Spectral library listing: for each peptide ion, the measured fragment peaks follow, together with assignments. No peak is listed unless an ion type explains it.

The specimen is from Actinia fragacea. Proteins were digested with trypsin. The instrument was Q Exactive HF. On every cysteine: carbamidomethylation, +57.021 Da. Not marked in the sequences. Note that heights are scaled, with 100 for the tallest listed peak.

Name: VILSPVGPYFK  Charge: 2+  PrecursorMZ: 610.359
120.08 : 32.7 (Imm-F)
129.10 : 29.2 (y1-18)
130.09 : 11.9 (y1-17)
136.08 : 16.6 (Imm-Y)
147.11 : 25.8 (y1)
169.13 : 9.7 (int PV-28)
173.13 : 18.3 (int LS-28)
185.16 : 100.0 (a2)
197.13 : 12.2 (int PV)
201.12 : 22.7 (int LS)
213.16 : 64.8 (b2)
294.18 : 12.0 (y2)
404.22 : 12.2 (y7^2)
554.30 : 30.9 (y4)
807.44 : 52.4 (y7)
894.47 : 31.4 (y8)
1007.55 : 38.0 (y9)
Conf.: 0.99